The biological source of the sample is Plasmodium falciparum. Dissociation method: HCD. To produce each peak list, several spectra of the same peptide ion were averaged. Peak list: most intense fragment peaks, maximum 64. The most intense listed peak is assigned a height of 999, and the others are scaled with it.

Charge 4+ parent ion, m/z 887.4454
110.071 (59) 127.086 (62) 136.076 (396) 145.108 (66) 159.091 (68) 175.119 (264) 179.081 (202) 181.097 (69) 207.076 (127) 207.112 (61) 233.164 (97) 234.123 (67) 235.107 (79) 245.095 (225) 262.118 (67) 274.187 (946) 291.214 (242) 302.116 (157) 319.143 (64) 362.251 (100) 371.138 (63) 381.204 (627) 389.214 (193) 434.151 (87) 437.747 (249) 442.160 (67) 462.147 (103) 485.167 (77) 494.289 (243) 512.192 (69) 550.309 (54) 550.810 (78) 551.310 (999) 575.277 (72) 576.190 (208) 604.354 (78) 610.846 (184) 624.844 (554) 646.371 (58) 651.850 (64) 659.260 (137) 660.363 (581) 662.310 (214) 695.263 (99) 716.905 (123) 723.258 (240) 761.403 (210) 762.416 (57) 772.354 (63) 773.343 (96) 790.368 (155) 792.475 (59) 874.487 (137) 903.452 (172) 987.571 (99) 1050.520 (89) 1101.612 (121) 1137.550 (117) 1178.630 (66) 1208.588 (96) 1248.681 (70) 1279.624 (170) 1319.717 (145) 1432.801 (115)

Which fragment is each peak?
m/z 175.119: y1+ +R
m/z 274.187: y2+ +V
m/z 389.214: y3+ +D
m/z 575.277: y5+ +AD
m/z 662.310: y6+ +S
m/z 790.368: y7+ +Q
m/z 903.452: y8+ +I
m/z 1050.520: y9+ +F
m/z 1137.550: y10+ +S
m/z 1208.588: y11+ +A
m/z 1279.624: y12+ +A
m/z 646.371: b3+ +[iTRAQ4plex]-DK[iTRAQ4plex]N
m/z 761.403: b4+ +D
m/z 381.204: b4++
m/z 874.487: b5+ +I
m/z 437.747: b5++
m/z 987.571: b6+ +L
m/z 494.289: b6++
m/z 1101.612: b7+ +N
m/z 551.310: b7++
m/z 1248.681: b8+ +F
m/z 624.844: b8++
m/z 1319.717: b9+ +A
m/z 660.363: b9++
m/z 1432.801: b10+ +I
m/z 716.905: b10++
m/z 772.354: y7-H2O+
m/z 773.343: y7-NH3+
m/z 651.850: b9-NH3++
m/z 207.112: internal-SF-CO
m/z 234.123: internal-NF-CO
m/z 235.107: internal-SF
m/z 245.095: internal-PM[Oxidation]
m/z 262.118: internal-NF
m/z 302.116: internal-PM[Oxidation]G
m/z 462.147: internal-PM[Oxidation]GC[Carbamidomethyl]
m/z 576.190: internal-PM[Oxidation]GC[Carbamidomethyl]N
m/z 723.258: internal-PM[Oxidation]GC[Carbamidomethyl]NF
m/z 145.108: tag ion
m/z 762.416: b4+ 13C

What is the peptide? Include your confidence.
  [iTRAQ4plex]-DK[iTRAQ4plex]NDILNFAIPM[Oxidation]GC[Carbamidomethyl]NFIAASFIQSADDVR - 99%

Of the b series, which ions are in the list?
b3, b4, b5, b6, b7, b8, b9 and b10.

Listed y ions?
y1, y2, y3, y5, y6, y7, y8, y9, y10, y11 and y12.

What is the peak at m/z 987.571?
The peak at m/z 987.571 is b6+: the first 6 residues (DKNDIL), charge 1+.